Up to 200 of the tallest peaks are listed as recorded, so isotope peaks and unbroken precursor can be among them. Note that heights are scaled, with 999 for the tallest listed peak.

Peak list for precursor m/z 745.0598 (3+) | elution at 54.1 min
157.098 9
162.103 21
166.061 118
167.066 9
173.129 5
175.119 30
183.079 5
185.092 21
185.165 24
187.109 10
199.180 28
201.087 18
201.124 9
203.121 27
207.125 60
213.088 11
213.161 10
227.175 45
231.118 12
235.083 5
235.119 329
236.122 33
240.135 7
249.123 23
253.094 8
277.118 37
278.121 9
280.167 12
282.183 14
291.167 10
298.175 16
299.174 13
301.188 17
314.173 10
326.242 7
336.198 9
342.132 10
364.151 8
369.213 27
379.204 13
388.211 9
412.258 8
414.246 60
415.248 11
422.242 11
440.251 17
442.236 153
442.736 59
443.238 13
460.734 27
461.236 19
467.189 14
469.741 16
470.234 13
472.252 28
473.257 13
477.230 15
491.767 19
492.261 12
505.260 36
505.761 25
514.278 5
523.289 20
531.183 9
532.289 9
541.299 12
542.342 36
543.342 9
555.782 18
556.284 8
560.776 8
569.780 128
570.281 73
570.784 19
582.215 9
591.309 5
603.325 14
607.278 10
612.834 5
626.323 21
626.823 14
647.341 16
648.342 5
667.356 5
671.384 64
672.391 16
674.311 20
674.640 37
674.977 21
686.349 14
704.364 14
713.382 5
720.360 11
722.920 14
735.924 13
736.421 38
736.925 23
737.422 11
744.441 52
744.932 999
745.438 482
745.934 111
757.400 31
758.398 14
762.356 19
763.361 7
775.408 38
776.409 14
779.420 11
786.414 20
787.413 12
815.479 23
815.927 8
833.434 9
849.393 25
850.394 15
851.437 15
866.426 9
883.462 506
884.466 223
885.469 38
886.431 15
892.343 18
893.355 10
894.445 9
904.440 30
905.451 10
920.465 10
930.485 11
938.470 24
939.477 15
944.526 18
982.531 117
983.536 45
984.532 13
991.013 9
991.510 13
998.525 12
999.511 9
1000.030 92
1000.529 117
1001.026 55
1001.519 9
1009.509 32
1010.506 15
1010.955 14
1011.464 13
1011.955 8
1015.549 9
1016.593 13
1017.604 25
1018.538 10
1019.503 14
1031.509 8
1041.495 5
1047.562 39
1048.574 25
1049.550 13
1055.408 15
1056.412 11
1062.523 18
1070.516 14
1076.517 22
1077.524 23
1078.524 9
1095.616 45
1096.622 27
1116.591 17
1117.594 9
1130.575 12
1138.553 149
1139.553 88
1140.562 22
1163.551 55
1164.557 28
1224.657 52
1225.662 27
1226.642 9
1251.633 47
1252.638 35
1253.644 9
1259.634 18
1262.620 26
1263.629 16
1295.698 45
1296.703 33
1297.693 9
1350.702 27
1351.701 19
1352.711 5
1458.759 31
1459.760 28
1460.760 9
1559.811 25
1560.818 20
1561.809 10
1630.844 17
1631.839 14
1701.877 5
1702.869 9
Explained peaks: y1 +R 175.119 | y4 +PAA 414.246 | y5 +K 542.342 | y6 +E 671.384 | y6^2 336.198 | y7 +D 786.414 | y8 +P 883.462 | y8^2 442.236 | y9 +V 982.531 | y9^2 491.767 | y10 +I 1095.616 | y11 +E 1224.657 | y11^2 612.834 | y12 +A 1295.698 | y13 +Y 1458.759 | y14 +T 1559.811 | y15 +A 1630.844 | y15^2 815.927 | y16 +A 1701.877 | y16^2 851.437 | y19^2 +PSI 1000.030 | b2 +PH 235.119 | b5 +PSI 532.289 | b6 +A 603.325 | b8 +AT 775.408 | b8^2 388.211 | b9 +Y 938.470 | b9^2 469.741 | b10 +A 1009.509 | b10^2 505.260 | b11 +E 1138.553 | b11^2 569.780 | b12 +I 1251.633 | b12^2 626.323 | b13 +V 1350.702 | y19-H2O^2 991.013 | b5-H2O 514.278 | b8-H2O 757.400 | b8-H2O^2 379.204 | b9-H2O 920.465 | b9-H2O^2 460.734 | b11-H2O^2 560.776 | a2 207.125 | int PS-CO 157.098 | int SI-CO 173.129 | int PS 185.092 | int IV-CO 185.165 | int AE 201.087 | int SI 201.124 | int PD 213.088 | int IV 213.161 | int PAA 240.135 | int PSI-H2O 280.167 | int PSI 298.175 | int AEI 314.173 | int PDE 342.132 | int YAE 364.151 | int PSIA 369.213 | int PSIAA 440.251 | int PSIAAT 541.299 | b2+i 236.122 | y4+i 415.248 | y8^2+i 442.736 | y8^2+2i 443.238 | b9-H2O^2+i 461.236 | b10^2+i 505.761 | y5+i 543.342 | b11^2+i 570.281 | b11^2+2i 570.784 | b12^2+i 626.823 | y6+i 672.391 | b8-H2O+i 758.398 | b8+i 776.409 | y7+i 787.413 | y8+i 884.466 | y8+2i 885.469 | b9+i 939.477 | y9+i 983.536 | y9+2i 984.532 | y19-H2O^2+i 991.510 | y19^2+i 1000.529 | y19^2+2i 1001.026 | y19^2+3i 1001.519 | b10+i 1010.506 | y10+i 1096.622 | b11+i 1139.553 | b11+2i 1140.562 | y11+i 1225.662 | b12+i 1252.638 | b12+2i 1253.644 | y12+i 1296.703 | b13+i 1351.701 | b13+2i 1352.711 | y13+i 1459.760 | y13+2i 1460.760 | y14+i 1560.818 | y14+2i 1561.809 | y15+i 1631.839 | y16+i 1702.869
Leading candidate: PHPSIAATYAEIVPDEKPAAR, 0.99
PTMs: none
Molecular formula: C100H157N27O31
Mass error: +1.7 ppm
Matched intensity: 54%
Cleavages seen: 15 of 20
Protein match: HemY domain protein (Pden_1995, A1B3J3)
Location: 320-340
Protein's organism: Paracoccus denitrificans
Observed mass: 2232.158 Da
Residues the ladder does not order: P1-H2, P3-I5, P18-A20

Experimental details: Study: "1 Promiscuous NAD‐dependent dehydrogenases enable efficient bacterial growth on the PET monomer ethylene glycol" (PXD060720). The sample comes from Paracoccus denitrificans SD1. The sample: material: cells. The peptides come from proteins digested with trypsin. Instrument: Orbitrap Exploris 480, HCD.